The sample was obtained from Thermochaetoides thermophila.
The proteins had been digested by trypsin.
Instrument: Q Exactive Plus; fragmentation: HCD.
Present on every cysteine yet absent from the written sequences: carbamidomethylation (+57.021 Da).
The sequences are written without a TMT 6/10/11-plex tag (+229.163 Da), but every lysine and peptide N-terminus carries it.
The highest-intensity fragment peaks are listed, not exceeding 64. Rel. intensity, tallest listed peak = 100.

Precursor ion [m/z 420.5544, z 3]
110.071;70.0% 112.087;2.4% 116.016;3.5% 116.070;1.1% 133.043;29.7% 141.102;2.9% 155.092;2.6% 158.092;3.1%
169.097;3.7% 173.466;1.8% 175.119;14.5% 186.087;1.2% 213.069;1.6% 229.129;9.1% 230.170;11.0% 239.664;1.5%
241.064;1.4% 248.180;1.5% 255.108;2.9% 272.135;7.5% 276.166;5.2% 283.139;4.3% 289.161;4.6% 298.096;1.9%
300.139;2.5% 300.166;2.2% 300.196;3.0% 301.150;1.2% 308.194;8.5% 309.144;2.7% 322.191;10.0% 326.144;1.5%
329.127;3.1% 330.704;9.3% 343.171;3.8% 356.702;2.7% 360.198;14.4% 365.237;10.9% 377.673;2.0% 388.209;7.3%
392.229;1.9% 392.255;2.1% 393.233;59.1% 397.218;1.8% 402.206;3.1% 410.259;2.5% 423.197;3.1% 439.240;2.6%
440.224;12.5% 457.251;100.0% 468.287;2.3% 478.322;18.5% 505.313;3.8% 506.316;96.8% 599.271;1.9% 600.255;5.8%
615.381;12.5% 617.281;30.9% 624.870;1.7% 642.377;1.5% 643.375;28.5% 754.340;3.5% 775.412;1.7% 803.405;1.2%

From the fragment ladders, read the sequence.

The precursor at m/z 420.5544, charge 3+, has a neutral mass of 1258.641 Da.

y series, read from the C-terminus, beginning at water plus a proton (19.018):
y1 175.119: +156.101 = R
y2 289.161: +114.042 = N
y3 360.198: +71.037 = A
y4 457.251: +97.053 = P
y5 617.281: +160.030 = C(+57.02)
y6 754.340: +137.059 = H
MH+ minus the last y ion: 505.31 = a gap that fits L/I + Y, after taking off the terminal +229.16 (order open)

b ladder, starting at 1.007 for a proton, read from the N-terminus:
b1 393.233: +392.226 = Y with the terminal +229.16
b2 506.316: +113.083 = L/I
b3 643.375: +137.059 = H
b4 803.405: +160.030 = C(+57.02)

We match the spectrum to YIHCPANR, calculated mass 1258.644 Da. Caveat: nothing in these steps tells L from I.

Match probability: 0.99
Peak assignments:
imm(H): 110.071
imm(R-NH3): 112.087
imm(C(cam)): 133.043
int PA-CO: 141.102
y(1)-NH3: 158.092
int PA: 169.097
y(1): 175.119
int AN: 186.087
y(4)²⁺: 229.129
intact tag: 230.170
y(2)-NH3: 272.135
int PAN: 283.139
y(2): 289.161
int HC: 298.096
y(5)²⁺: 309.144
b(3)²⁺: 322.191
int CPA: 329.127
y(3)-NH3: 343.171
y(3): 360.198
a(1): 365.237
y(6)²⁺: 377.673
b(1): 393.233
b(4)²⁺: 402.206
y(4)-H2O: 439.240
y(4)-NH3: 440.224
y(4): 457.251
a(2): 478.322
b(2): 506.316
y(5)-NH3: 600.255
a(3): 615.381
y(5): 617.281
b(3): 643.375
y(6): 754.340
a(4): 775.412
b(4): 803.405